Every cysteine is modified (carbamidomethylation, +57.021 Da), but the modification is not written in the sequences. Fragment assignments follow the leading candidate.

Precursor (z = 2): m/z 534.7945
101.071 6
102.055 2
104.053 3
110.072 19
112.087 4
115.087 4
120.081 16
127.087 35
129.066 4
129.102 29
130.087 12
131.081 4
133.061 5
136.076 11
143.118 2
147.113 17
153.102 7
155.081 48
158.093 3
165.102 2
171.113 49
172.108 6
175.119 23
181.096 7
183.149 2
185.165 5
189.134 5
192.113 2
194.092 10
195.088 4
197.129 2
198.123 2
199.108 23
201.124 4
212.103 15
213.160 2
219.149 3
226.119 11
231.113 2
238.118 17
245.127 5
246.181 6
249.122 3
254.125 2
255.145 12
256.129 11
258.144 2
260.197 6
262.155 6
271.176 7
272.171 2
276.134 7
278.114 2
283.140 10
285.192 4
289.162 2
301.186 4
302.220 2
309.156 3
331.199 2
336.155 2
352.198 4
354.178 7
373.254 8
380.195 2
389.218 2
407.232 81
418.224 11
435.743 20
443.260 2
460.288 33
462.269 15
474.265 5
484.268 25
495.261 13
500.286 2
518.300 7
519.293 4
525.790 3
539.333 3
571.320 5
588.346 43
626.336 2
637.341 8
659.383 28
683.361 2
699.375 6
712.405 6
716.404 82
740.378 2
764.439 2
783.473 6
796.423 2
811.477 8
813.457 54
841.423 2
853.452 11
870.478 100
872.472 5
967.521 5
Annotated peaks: [(189.134, "y(1)+ +R[+14.0157]"), (302.220, "y(2)+ +L"), (373.254, "y(3)+ +A"), (460.288, "y(4)+ +S"), (588.346, "y(5)+ +Q"), (659.383, "y(6)+ +A"), (716.404, "y(7)+ +G"), (813.457, "y(8)+ +P"), (407.232, "y(8)++"), (870.478, "y(9)+ +G"), (435.743, "y(9)++"), (484.268, "y(10)++ +P"), (199.108, "b(2)+ +TP"), (256.129, "b(3)+ +G"), (172.108, "y(1)-NH3+"), (285.192, "y(2)-NH3+"), (443.260, "y(4)-NH3+"), (571.320, "y(5)-NH3+"), (699.375, "y(7)-NH3+"), (796.423, "y(8)-NH3+"), (853.452, "y(9)-NH3+"), (181.096, "b(2)-H2O+"), (238.118, "b(3)-H2O+"), (171.113, "a(2)+"), (525.790, "prec-H2O++"), (127.087, "PG-CO internal"), (129.066, "GA internal"), (155.081, "PG internal"), (212.103, "GPG internal"), (226.119, "PGA internal"), (283.140, "GPGA internal"), (309.156, "PGPG internal"), (354.178, "PGAQ internal"), (380.195, "PGPGA internal"), (101.071, "Imm-Q")]
Peptide candidates:
- TPGPGAQSALR[+14.0157] (confidence 85%)
Modified residues: methylation on R11
Formula: C45H77N15O15
Monoisotopic mass: 1067.5724 Da
Precursor error: +2.0 ppm
Matched intensity: 67%
Backbone bonds with an ion: 10 of 10
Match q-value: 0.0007
Observed mass: 1067.574 Da

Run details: Sample organism: Neurospora crassa. The sample: strain: FGSC 2489; genotype: wild type; medium: Vogel's salts, pre-grown on 2% sucrose; treatment: glucomannodextrins; dose: 2 mM; time: 2 minute. Proteins were cut into peptides with trypsin. Recorded on Q Exactive.